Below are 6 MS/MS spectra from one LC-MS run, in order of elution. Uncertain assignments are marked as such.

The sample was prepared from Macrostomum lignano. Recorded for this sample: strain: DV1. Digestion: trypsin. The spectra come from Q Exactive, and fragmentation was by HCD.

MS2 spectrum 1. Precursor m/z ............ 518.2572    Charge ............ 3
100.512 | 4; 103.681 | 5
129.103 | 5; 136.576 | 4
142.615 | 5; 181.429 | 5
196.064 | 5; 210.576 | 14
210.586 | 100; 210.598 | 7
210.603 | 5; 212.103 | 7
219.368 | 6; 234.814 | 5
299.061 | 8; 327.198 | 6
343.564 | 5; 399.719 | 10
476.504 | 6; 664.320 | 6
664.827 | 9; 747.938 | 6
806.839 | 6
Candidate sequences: no reliable match
Precursor neutral mass: 1551.750 Da

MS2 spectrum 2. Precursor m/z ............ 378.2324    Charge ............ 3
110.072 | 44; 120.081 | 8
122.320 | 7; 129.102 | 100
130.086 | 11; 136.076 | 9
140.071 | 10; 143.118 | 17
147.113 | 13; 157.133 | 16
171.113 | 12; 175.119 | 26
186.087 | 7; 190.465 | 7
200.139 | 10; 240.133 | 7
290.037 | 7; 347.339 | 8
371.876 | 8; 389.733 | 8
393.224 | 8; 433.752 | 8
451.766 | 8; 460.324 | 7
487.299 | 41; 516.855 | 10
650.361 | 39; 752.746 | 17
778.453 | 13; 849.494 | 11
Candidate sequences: {"IAVAKYPSKR": 0.95}
Elemental formula: C52H89N15O13; Monoisotopic mass: 1131.6764 Da; Intensity explained: 33%; Precursor neutral mass: 1131.675 Da; Residues the ladder does not order: I1-V3, P7-K9
Identified fragments:
- 136.076: imm(Y)
- 157.133: a2
- 175.119: y1
- 389.733: y6++
- 487.299: y4
- 650.361: y5
- 778.453: y6
- 849.494: y7

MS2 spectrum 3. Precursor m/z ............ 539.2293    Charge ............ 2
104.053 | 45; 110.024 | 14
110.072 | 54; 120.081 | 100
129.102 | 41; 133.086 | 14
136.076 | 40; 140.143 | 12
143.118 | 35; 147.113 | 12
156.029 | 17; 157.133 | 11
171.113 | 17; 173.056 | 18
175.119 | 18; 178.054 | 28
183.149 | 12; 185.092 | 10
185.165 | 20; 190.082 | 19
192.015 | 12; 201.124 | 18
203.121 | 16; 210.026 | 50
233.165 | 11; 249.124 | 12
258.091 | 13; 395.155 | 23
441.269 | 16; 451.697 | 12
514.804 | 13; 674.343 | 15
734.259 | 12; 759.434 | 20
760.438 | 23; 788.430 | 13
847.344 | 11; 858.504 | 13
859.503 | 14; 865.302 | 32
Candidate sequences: unidentified
Precursor neutral mass: 1076.444 Da

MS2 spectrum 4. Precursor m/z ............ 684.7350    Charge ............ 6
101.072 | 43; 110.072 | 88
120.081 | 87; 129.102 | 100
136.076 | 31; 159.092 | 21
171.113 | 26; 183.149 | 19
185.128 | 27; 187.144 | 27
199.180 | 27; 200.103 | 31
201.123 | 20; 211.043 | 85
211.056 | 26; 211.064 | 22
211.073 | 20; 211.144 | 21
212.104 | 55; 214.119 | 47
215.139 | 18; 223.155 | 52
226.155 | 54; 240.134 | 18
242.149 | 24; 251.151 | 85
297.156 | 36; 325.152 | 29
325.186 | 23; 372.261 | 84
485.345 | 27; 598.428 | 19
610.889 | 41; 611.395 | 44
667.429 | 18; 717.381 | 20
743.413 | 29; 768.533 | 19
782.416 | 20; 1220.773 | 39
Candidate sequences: not identified
Precursor neutral mass: 4102.366 Da

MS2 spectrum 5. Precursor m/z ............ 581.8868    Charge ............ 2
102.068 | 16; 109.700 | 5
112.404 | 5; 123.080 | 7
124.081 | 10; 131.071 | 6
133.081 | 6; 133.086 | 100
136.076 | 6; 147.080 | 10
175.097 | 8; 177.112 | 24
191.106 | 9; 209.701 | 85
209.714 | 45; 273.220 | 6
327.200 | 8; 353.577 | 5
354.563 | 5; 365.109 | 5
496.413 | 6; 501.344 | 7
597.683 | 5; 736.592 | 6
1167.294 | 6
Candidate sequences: unidentified
Precursor neutral mass: 1161.759 Da

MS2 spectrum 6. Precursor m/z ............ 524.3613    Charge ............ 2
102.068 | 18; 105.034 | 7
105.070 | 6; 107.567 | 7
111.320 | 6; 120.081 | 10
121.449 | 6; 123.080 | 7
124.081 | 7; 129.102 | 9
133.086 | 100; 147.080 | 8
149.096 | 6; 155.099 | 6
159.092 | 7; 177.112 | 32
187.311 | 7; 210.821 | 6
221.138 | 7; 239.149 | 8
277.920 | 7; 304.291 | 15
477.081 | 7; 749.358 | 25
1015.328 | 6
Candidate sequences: unidentified
Precursor neutral mass: 1046.708 Da